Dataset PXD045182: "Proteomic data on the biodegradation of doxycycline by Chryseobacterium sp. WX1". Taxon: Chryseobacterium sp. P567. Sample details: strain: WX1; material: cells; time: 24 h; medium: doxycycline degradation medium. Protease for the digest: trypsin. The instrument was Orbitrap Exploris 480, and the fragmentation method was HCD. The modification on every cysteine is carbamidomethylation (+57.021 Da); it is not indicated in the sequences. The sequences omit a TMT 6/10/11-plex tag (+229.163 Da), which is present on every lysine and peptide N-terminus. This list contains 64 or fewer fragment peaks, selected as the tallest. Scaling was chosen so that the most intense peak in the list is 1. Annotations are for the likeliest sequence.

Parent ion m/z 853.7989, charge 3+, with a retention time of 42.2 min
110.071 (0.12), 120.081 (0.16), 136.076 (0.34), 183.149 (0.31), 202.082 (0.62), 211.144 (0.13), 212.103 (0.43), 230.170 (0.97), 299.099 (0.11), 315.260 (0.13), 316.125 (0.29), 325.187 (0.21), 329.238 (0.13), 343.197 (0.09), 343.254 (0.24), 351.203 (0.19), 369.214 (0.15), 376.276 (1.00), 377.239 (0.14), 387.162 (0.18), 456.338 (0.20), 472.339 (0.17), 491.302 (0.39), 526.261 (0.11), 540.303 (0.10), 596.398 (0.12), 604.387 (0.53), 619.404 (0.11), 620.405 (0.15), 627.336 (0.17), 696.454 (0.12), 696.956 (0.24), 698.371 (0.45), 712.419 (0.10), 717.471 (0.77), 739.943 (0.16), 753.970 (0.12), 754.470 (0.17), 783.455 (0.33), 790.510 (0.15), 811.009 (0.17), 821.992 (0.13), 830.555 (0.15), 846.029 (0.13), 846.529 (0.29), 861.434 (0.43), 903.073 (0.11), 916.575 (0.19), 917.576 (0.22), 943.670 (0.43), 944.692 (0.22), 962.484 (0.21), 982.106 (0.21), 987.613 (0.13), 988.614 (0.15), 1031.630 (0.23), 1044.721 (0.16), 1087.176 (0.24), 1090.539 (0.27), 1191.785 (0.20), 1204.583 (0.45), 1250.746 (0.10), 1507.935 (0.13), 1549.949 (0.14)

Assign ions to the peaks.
[(376.276, "y1"), (491.302, "y2"), (604.387, "y3"), (717.471, "y4"), (830.555, "y5"), (1031.630, "y7"), (377.239, "b1"), (540.303, "b2"), (627.336, "b3"), (698.371, "b4"), (861.434, "b5"), (962.484, "b6"), (1090.539, "b7"), (1204.583, "b8"), (325.187, "internal-PNL"), (526.261, "internal-PNLSN"), (120.081, "immonium F"), (136.076, "immonium Y"), (230.170, "cleaved tag")]

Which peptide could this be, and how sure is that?
1) FYSAYTQNPNLSNILLDK - very strong

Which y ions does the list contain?
y1, y2, y3, y4, y5 and y7.